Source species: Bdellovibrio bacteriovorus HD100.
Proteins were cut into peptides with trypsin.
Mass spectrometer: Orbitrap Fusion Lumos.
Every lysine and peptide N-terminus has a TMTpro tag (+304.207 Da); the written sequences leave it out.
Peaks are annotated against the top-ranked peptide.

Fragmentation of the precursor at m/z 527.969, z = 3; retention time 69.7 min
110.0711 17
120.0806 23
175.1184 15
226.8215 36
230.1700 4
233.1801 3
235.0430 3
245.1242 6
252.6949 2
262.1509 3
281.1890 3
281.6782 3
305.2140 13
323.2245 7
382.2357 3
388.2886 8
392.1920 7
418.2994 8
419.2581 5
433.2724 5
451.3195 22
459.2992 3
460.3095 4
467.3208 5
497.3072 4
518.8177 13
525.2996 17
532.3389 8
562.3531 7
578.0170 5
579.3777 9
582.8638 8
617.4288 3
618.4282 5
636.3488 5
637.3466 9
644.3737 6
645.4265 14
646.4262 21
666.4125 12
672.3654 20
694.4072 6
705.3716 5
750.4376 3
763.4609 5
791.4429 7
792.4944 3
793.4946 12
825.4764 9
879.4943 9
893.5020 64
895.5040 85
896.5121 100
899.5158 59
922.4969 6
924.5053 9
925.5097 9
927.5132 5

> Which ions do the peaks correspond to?
451.3195 y1 +K | 579.3777 y2 +Q | 666.4125 y3 +S | 763.4609 y4 +P | 382.2357 y4^2+ | 525.2996 b2 +GY | 672.3654 b3 +F | 562.3531 y2-17 | 281.6782 y2-17^2+ | 893.5020 y5-17 | 497.3072 a2 | 644.3737 a3 | 120.0806 immonium F | 305.2140 whole tag

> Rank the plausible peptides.
GYFFPSQK
Certainty: 99%
Likely interfering peptide: LGGIFSR/2 at m/z 527.32, with 175.1184 y1 | 262.1509 y2 | 532.3389 b3 | 636.3488 y6 | 645.4265 b4 | 792.4944 b5